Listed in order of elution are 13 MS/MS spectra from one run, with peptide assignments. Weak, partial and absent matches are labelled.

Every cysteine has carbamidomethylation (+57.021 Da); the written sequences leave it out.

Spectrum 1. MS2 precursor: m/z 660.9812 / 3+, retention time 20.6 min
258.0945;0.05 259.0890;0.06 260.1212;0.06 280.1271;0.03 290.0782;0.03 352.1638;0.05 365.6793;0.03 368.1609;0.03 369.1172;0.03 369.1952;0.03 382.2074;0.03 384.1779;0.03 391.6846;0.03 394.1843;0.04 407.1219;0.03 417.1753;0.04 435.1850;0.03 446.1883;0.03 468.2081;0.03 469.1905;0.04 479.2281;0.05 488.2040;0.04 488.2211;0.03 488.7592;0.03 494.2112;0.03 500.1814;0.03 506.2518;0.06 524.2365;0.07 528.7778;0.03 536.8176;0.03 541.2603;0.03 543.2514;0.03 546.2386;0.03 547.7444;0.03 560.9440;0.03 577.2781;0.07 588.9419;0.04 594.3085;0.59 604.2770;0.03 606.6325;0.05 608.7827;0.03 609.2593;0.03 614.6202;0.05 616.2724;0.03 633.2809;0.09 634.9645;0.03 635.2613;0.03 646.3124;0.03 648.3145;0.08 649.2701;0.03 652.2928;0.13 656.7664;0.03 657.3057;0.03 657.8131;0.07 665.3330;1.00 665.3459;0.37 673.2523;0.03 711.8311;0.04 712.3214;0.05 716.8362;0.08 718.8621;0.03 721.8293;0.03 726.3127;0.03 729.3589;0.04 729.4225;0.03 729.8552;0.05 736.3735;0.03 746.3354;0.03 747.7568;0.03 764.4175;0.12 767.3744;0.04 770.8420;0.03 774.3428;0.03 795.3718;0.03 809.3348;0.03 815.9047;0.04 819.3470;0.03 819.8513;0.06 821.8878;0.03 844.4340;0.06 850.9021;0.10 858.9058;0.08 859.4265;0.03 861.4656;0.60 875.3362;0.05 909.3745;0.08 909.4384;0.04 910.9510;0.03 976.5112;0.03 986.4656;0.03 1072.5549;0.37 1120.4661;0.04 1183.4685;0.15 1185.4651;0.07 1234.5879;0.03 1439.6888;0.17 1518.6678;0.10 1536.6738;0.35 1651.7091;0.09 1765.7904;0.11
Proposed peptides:
* YTSTAQPCPNPVAPQHGR [0.99]
Elemental formula: C84H129N27O27S; Intensity explained: 52%; Precursor neutral mass: 1979.922 Da; Order not fixed by the main ion series: S3-A5, P7-C8, P9-N10, P14-Q15, H16-R18
Annotated peaks: 260.12 internal STA | 369.20 y3 | 382.21 internal NPVA | 435.19 b4-H2O | 524.24 b5 | 577.28 y5-NH3 | 594.31 y5 | 635.26 b6-NH3 | 648.31 y6-NH3 | 652.29 b6 | 665.33 y12++ | 665.35 y6 | 729.36 y13++ | 729.86 y13++ iso1 | 764.42 y7 | 844.43 y8-NH3 | 858.91 y16++ | 861.47 y8 | 909.37 b8 | 909.44 y17++ | 1072.55 y10 | 1120.47 b10

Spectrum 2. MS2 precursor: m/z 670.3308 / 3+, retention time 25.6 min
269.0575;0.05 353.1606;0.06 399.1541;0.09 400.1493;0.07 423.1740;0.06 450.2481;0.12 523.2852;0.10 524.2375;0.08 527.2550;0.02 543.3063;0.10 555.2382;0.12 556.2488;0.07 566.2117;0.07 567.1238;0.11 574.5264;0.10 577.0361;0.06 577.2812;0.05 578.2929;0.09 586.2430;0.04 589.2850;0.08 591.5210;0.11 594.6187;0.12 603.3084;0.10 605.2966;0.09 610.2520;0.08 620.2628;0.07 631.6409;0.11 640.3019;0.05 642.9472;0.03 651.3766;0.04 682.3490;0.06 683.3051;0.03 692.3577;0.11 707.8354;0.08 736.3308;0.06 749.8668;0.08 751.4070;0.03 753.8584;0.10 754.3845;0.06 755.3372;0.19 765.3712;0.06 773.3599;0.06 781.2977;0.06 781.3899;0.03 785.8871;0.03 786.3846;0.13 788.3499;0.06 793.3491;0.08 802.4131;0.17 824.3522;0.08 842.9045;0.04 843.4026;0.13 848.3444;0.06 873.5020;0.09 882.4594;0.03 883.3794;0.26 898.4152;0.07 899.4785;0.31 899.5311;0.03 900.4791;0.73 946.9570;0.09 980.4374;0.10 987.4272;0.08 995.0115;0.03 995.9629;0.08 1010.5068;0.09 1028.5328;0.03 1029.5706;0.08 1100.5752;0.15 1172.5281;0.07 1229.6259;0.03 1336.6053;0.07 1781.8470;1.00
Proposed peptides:
* VQPDADGVQAEPPKEAETK [0.99]
Elemental formula: C85H137N23O33; Intensity explained: 31%; Precursor neutral mass: 2007.971 Da; Order not fixed by the main ion series: V1-Q2, D4-A5, V8-A10, P12-K14, A16-K19
Annotated peaks: 450.25 y8++ | 523.29 internal PPKEA | 555.24 internal PDADGV | 577.28 y5 | 594.62 y17+++ | 683.31 b7 | 692.36 y13++ | 749.87 y14++ | 781.39 b15++ | 842.90 y16++ | 882.46 y8-NH3 | 899.48 y8 | 946.96 y18-NH3++ | 1010.51 y9-H2O | 1028.53 y9 | 1781.85 y17

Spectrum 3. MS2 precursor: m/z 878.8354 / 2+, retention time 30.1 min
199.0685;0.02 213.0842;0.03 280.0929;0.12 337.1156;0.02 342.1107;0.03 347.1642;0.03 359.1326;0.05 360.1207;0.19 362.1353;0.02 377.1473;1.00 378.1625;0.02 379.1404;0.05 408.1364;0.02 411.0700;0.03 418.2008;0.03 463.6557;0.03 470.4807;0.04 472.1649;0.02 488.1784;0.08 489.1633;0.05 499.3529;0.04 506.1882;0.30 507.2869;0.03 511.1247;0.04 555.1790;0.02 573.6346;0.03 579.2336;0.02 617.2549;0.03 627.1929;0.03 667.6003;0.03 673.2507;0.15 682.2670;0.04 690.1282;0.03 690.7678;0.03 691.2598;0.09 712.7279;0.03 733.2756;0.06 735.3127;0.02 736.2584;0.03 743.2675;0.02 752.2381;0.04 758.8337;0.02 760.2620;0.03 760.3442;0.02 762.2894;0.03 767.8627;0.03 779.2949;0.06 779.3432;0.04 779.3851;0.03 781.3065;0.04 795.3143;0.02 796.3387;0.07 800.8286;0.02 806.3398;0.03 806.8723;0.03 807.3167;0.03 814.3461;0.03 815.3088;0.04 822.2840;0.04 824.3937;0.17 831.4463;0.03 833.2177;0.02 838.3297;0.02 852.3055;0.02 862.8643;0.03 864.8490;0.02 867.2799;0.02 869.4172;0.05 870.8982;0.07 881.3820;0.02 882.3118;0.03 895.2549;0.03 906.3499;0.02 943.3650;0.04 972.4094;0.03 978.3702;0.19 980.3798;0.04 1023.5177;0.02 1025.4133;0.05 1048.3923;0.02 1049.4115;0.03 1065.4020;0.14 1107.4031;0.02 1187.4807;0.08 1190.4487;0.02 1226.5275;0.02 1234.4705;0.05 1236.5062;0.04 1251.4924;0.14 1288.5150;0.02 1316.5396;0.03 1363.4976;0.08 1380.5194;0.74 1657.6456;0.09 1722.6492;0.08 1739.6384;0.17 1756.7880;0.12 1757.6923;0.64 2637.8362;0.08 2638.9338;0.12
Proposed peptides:
* HM(+15.99)SNTNNYSWEPNM(+15.99) [0.90]
Elemental formula: C72H101N21O27S2; Intensity explained: 45%; Precursor neutral mass: 1755.656 Da; Order not fixed by the main ion series: H1-N7, N13-M14
Annotated peaks: 280.09 y2 | 360.12 y3-NH3 | 377.15 y3 | 488.18 y4-H2O | 489.16 y4-NH3 | 506.19 y4 | 690.77 b11++ | 779.29 y6 | 815.31 b7 | 978.37 b8 | 1065.40 b9 | 1187.48 b10-CH4SO | 1234.47 b10-NH3 | 1251.49 b10 | 1363.50 b11-NH3 | 1380.52 b11

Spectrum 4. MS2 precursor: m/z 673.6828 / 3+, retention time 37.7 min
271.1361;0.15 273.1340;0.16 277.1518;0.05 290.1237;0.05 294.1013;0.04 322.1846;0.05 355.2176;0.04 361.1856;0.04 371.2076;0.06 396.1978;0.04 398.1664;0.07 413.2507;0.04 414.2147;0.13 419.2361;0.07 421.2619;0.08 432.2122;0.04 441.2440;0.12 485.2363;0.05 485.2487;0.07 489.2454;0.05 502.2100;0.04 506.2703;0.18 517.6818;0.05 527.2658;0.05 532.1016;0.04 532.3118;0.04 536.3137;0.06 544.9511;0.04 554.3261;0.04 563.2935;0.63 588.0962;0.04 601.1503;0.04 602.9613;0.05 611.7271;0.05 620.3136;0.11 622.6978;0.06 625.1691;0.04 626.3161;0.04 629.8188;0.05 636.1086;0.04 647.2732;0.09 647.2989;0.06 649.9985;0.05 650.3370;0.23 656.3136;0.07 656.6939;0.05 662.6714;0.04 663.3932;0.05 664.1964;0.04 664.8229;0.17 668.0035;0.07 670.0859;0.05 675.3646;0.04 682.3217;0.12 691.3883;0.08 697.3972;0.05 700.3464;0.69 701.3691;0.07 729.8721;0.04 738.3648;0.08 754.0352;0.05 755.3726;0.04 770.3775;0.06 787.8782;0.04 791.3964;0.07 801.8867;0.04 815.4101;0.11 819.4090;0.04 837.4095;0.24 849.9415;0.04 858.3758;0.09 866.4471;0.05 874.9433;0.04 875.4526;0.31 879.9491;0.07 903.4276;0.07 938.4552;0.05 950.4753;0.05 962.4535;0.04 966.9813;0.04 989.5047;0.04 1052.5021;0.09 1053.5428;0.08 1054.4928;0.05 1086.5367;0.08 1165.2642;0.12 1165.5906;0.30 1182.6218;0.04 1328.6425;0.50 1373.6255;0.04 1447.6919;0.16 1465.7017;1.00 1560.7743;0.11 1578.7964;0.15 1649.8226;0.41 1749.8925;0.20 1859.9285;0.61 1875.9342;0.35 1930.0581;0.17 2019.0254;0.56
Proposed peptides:
* AAQVALHYLNTHHGSPFR [0.99]
Elemental formula: C91H135N29O24; Intensity explained: 61%; Precursor neutral mass: 2018.027 Da; Order not fixed by the main ion series: A2-Q3, F17-R18
Annotated peaks: 271.14 b3 | 277.15 internal YL | 322.18 y2 | 413.25 a5 | 414.21 internal LHY | 419.24 y3 | 441.24 b5 | 485.25 internal ALHY | 489.25 y4-NH3 | 506.27 y4 | 536.31 b6-H2O | 554.33 b6 | 563.29 y5 | 650.00 y17+++ | 656.31 y11-NH3++ | 663.39 a7 | 664.82 y11++ | 668.00 precursor-NH3+++ | 691.39 b7 | 700.35 y6 | 819.41 y7-H2O | 837.41 y7 | 866.45 y15-NH3++ | 874.94 y15++ | 938.46 y8 | 1052.50 y9 | 1165.59 y10 | 1182.62 b11 | 1328.64 y11 | 1447.69 y12-H2O | 1465.70 y12 | 1560.77 y13-H2O | 1578.80 y13 | 1649.82 y14 | 1859.93 y16-NH3 | 2019.03 precursor

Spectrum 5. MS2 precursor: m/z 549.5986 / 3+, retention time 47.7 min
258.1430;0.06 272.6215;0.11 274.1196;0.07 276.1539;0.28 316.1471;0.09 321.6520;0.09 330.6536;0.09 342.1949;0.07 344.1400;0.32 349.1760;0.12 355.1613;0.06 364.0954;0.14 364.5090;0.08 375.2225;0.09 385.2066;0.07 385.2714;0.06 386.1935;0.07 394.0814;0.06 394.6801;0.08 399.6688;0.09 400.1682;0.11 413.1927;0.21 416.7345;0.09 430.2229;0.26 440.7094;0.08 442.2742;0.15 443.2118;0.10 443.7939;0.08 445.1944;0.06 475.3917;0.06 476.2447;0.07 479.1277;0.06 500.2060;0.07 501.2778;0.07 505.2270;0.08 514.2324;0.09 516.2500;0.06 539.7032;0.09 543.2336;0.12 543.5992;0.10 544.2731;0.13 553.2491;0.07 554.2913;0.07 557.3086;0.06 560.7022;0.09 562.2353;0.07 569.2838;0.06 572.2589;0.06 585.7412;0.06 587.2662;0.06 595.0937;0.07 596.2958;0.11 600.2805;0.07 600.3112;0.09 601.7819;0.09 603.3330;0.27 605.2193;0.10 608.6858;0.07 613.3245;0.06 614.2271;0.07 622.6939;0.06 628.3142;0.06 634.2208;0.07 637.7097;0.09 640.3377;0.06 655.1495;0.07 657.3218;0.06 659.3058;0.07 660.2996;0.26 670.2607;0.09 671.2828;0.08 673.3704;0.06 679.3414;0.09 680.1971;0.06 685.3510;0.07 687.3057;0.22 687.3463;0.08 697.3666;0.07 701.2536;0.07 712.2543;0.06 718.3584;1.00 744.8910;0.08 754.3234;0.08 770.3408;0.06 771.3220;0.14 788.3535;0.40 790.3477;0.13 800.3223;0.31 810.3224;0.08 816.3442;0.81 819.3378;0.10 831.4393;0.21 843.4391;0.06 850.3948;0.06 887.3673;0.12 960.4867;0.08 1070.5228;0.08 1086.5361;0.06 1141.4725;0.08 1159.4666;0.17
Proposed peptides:
* CLRPCEIDDIVEK [0.99]
Elemental formula: C68H115N19O24S2; Intensity explained: 42%; Precursor neutral mass: 1645.774 Da; Order not fixed by the main ion series: C1-L2, P4-C5, E12-K13
Annotated peaks: 258.14 y2-H2O | 274.12 b2 | 276.15 y2 | 375.22 y3 | 399.67 b6-H2O++ | 400.17 b6-NH3++ | 413.19 b3-NH3 | 430.22 b3 | 443.21 internal DDIV | 543.23 internal RPCE | 543.60 precursor-H2O+++ | 600.28 y10-H2O++ | 603.33 y5 | 659.31 a5 | 687.31 b5 | 687.35 y11++ | 718.36 y6 | 788.35 a6 | 816.34 b6 | 831.44 y7 | 960.49 y8 | 1141.47 b9-H2O | 1159.47 b9

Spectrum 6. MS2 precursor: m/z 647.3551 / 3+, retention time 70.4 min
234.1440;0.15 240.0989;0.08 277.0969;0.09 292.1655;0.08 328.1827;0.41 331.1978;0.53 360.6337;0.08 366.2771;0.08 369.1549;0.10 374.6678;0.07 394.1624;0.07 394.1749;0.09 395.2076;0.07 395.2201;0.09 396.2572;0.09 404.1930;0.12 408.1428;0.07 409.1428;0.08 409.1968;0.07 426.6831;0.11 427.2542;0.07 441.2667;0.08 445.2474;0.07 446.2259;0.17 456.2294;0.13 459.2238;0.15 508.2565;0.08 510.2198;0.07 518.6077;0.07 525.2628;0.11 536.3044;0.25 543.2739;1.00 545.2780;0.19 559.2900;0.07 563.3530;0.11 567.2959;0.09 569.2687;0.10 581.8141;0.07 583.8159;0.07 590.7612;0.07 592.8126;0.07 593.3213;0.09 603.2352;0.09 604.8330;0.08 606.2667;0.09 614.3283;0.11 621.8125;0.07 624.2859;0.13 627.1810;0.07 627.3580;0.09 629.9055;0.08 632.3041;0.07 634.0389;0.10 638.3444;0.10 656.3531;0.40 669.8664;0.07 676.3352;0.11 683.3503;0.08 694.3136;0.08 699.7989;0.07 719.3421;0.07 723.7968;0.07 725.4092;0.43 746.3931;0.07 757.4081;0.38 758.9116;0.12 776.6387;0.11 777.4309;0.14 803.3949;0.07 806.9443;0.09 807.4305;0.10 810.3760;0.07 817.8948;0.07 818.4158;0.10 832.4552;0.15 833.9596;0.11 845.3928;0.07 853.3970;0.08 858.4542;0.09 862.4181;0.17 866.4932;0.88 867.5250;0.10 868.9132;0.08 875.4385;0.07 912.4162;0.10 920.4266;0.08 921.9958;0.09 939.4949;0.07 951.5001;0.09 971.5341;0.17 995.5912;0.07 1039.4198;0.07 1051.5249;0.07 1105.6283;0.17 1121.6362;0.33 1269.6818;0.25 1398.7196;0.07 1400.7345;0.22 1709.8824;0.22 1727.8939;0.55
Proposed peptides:
* VLDVLMM(+15.99)QKPIIPDPSK [0.90]
* VLDVLM(+15.99)MQKPIIPDPSK [0.10]
Elemental formula: C87H150N20O25S2; Intensity explained: 49%; Precursor neutral mass: 1939.043 Da; Order not fixed by the main ion series: V1-L2, Q8-K9, P10-I11, S16-K17
Annotated peaks for the first candidate: 234.14 y2 | 328.18 b3 | 331.20 y3 | 404.19 internal M(+15.99)QK | 427.25 b4 | 441.27 internal LDVL | 446.23 y4 | 459.22 internal DVLM | 525.26 y5-H2O | 536.30 internal PIIPD | 543.27 y5 | 638.34 y6-H2O | 656.35 y6 | 725.41 y13-CH4SO++ | 757.41 y13++ | 806.94 y14++ | 818.42 b7 | 866.49 y8 | 1105.63 y10-NH3 | 1269.68 y11 | 1400.73 y12 | 1709.88 y15-H2O | 1727.89 y15

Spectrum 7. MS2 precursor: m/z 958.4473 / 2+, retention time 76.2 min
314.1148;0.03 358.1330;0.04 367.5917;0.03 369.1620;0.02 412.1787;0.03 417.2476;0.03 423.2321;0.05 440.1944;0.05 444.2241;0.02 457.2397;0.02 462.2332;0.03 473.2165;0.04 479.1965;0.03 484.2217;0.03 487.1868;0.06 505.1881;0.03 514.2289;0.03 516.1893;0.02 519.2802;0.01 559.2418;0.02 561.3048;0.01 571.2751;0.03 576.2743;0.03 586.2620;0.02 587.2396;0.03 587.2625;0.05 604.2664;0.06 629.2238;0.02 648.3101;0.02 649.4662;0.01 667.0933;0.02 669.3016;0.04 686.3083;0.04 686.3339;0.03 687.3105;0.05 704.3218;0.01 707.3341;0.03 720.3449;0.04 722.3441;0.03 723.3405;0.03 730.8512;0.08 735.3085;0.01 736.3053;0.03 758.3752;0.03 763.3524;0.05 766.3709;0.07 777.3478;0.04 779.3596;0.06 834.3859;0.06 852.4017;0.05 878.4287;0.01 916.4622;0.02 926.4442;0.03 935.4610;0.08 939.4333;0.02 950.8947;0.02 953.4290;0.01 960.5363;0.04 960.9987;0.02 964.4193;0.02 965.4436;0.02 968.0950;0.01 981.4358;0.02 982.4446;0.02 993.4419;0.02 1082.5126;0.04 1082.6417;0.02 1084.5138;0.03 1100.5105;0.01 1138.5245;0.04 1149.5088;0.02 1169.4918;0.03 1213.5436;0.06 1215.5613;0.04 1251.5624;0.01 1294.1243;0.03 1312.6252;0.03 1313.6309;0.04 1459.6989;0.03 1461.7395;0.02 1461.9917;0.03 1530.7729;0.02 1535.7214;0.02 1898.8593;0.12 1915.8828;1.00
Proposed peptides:
* VDGNAFVMFGVMEDEKK [0.99]
Elemental formula: C84H130N20O27S2; Intensity explained: 46%; Precursor neutral mass: 1914.880 Da; Order not fixed by the main ion series: V1-A5, D14-K17
Annotated peaks: 519.28 y4 | 576.27 a6 | 586.26 b6-H2O | 587.24 b6-NH3 | 604.27 b6 | 648.31 y5 | 686.31 b7-NH3 | 779.36 y6 | 834.39 b8 | 878.43 y7 | 935.46 y8 | 964.42 b9-NH3 | 981.44 b9 | 982.44 b9 iso1 | 1082.51 y9 | 1213.54 y10 | 1251.56 b12-NH3 | 1312.63 y11 | 1313.63 y11 iso1 | 1459.70 y12 | 1915.88 precursor

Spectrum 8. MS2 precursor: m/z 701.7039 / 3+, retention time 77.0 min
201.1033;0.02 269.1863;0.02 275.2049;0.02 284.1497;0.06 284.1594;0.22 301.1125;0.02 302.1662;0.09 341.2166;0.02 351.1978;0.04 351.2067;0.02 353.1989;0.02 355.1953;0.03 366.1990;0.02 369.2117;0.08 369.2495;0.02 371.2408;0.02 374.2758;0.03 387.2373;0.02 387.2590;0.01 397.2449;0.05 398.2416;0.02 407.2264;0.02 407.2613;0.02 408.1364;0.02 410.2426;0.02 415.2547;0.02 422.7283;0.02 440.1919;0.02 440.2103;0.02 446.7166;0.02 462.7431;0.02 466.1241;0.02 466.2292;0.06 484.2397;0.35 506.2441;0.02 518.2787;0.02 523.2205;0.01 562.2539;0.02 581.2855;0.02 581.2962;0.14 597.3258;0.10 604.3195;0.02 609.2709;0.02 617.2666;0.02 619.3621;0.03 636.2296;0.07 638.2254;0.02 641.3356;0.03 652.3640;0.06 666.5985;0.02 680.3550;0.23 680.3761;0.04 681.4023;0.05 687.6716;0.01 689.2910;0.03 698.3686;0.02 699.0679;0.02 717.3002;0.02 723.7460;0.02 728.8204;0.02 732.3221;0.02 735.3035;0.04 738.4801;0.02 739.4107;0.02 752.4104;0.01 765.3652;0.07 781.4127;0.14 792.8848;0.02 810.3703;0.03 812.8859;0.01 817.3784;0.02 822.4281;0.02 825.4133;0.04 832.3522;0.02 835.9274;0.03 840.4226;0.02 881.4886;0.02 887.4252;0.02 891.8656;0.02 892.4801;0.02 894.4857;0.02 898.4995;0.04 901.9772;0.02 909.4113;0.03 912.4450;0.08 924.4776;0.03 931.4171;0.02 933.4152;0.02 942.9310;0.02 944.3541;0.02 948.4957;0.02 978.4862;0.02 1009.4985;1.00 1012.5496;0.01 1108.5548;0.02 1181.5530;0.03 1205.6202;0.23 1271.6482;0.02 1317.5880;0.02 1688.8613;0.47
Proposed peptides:
* SLTLPGLTDPVPMYEDVKK [0.98]
Elemental formula: C95H155N21O30S; Intensity explained: 57%; Precursor neutral mass: 2102.090 Da; Order not fixed by the main ion series: S1-T3, P5-D9, Y14-D16
Annotated peaks: 275.20 y2 | 284.16 b3-H2O | 302.17 b3 | 369.21 internal TLPG | 374.28 y3 | 387.26 a4 | 397.24 b4-H2O | 408.14 internal YED | 415.25 b4 | 484.24 internal PGLTD | 636.23 internal PMYED | 735.30 internal PMYEDV | 781.41 y6 | 835.93 y15-H2O++ | 892.48 y16-H2O++ | 898.50 b9 | 912.45 y7 | 1009.50 y8 | 1108.55 y9 | 1205.62 y10 | 1688.86 y15

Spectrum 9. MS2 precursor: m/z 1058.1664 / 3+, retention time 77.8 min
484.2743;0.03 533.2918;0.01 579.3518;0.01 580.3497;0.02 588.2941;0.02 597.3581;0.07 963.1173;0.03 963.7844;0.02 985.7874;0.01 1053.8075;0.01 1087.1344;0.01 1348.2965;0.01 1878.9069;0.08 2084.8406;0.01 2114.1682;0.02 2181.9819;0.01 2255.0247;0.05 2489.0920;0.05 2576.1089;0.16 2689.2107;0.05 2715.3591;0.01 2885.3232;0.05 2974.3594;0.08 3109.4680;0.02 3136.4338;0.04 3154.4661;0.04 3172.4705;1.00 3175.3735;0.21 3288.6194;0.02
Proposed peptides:
* LSSPVISSM(+15.99)DCTPPCLAWYFQKPGEASK [0.90]
Elemental formula: C140H214N34O44S3; Intensity explained: 73%; Precursor neutral mass: 3171.477 Da; Order not fixed by the main ion series: L1-S3, P4-V5, S8-M9, D10-T12, P13-Y19, F20-K22, P23-K28
Annotated peaks: 484.27 b5 | 579.35 b6-H2O | 588.29 y6 | 597.36 b6 | 1878.91 y16 | 2181.98 b19 | 2255.02 y19 | 2489.09 y21 | 2576.11 y22 | 2689.21 y23 | 2885.32 y25 | 3172.47 precursor

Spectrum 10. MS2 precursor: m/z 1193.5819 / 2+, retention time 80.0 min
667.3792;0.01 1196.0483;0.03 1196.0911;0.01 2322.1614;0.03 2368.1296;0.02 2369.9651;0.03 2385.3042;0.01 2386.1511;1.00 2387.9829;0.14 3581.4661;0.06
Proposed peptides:
* LPQLTNPYAVAM(+15.99)TSYAMANADK [0.35]
* LPQLTNPYAVAMTSYAM(+15.99)ANADK [0.25]
Precursor neutral mass: 2385.149 Da
Annotated peaks for the first candidate: 667.38 b6 | 2386.15 precursor

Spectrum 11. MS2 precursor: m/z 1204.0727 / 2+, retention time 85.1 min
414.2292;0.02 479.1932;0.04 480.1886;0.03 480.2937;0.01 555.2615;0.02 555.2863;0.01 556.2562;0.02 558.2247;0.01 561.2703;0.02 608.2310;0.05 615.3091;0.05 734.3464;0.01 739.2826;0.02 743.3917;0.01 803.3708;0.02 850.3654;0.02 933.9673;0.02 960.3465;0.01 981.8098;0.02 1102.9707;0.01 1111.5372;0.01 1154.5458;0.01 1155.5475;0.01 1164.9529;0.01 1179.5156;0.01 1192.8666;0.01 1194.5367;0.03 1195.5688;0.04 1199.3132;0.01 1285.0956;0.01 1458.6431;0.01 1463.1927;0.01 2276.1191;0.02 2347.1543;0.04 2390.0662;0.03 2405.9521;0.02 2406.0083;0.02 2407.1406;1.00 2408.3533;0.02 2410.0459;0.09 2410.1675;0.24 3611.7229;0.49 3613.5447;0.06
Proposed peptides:
* VSQVM(+15.99)NQVNVLSELLEEGDCK [0.90]
Elemental formula: C99H167N27O38S2; Intensity explained: 47%; Precursor neutral mass: 2406.131 Da; Order not fixed by the main ion series: S2-V4, N6-Q7, V8-L11, S12-L14, L15-E16, G18-K21
Annotated peaks: 414.23 b4 | 479.19 y4 | 561.27 b5 | 608.23 y5 | 803.37 b7 | 850.37 y7 | 1154.55 y20++ | 1179.52 y10 | 1195.57 precursor-NH3++ | 2407.14 precursor

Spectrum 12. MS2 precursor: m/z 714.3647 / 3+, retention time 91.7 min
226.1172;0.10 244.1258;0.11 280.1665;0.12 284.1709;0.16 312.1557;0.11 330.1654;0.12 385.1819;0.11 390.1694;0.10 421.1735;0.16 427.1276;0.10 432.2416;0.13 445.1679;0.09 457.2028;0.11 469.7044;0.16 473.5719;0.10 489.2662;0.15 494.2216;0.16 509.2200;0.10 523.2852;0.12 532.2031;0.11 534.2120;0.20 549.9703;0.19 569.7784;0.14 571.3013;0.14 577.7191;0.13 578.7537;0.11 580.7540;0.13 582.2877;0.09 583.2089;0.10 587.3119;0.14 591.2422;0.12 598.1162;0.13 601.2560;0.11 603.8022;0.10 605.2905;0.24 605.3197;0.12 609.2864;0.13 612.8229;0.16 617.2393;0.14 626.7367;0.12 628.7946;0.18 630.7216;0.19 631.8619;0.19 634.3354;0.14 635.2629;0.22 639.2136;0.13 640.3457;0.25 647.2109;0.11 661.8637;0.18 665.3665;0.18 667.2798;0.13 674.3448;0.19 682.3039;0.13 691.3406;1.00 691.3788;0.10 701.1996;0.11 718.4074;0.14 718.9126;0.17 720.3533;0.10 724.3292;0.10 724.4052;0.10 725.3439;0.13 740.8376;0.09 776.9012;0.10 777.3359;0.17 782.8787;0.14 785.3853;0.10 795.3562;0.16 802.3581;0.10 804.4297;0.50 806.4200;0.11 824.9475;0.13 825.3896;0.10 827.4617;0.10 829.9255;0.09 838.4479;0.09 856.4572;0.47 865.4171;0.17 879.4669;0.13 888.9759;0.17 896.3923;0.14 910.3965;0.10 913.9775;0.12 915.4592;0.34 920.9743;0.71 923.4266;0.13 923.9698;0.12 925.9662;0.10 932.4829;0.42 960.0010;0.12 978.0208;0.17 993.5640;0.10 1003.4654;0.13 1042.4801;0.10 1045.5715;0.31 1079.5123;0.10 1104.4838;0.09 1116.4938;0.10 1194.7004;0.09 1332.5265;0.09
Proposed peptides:
* GSVTEYSATSILQISAEAWK [0.90]
Elemental formula: C95H149N23O33; Intensity explained: 25%; Precursor neutral mass: 2140.072 Da; Order not fixed by the main ion series: G1-V3, T4-S7, S10-I11, S15-K20
Annotated peaks: 226.12 b3-H2O | 244.13 b3 | 312.16 internal VTE-H2O | 330.17 internal VTE | 523.29 y9++ | 665.37 y12-NH3++ | 691.34 y6 | 724.33 b7 | 777.34 b8-H2O | 795.36 b8 | 804.43 y7 | 896.39 b9 | 915.46 y8-NH3 | 932.48 y8 | 1045.57 y9

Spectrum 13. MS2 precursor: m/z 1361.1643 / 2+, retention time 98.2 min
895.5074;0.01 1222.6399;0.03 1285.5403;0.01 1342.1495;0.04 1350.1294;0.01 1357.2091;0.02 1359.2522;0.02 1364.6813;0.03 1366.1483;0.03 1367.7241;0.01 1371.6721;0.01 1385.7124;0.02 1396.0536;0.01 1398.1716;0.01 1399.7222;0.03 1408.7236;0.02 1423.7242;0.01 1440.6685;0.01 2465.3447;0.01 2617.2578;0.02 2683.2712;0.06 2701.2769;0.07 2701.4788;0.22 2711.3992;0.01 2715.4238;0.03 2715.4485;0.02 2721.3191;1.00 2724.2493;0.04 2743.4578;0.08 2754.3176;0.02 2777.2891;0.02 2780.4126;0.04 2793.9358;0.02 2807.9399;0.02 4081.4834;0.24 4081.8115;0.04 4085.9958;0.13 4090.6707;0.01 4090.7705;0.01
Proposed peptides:
* QESSDEFSLSLLYPTENVFFQLK [0.60]
Precursor neutral mass: 2720.314 Da
Annotated peaks: 895.51 y7 | 1222.64 y10 | 1367.72 y11-H2O | 1385.71 y11 | 2721.32 precursor

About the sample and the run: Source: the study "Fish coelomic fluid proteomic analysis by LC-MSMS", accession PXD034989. The peptides result from digestion with trypsin. Measurements were performed with timsTOF Pro as the instrument.